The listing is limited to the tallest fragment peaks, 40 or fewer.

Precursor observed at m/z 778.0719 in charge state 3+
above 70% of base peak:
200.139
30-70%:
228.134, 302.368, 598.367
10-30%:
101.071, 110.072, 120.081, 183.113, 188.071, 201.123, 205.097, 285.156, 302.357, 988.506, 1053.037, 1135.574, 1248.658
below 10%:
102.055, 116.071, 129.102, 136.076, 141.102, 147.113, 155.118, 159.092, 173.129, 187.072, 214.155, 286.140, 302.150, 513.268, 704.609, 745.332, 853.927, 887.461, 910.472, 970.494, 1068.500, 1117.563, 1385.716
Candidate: NIGLDIGYTHLFTSSDPVINR (0.99)
Calculated mass: 2331.1859 Da
What each peak is:
mz,ion
110.072,H immonium
120.081,F immonium
136.076,Y immonium
200.139,a2
228.134,b2
285.156,b3
286.140,int. GLD
513.268,b5
598.367,y5
853.927,y15^2
887.461,y8
910.472,y16^2
970.494,y9-18
988.506,y9
1053.037,y19^2
1117.563,y10-18
1135.574,y10
1248.658,y11
1385.716,y12

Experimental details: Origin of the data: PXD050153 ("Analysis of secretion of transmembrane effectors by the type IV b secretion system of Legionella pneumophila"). The sample material stems from Legionella pneumophila. Peptides were produced with trypsin as the protease. Fragment spectra were generated by HCD and measured on Q Exactive.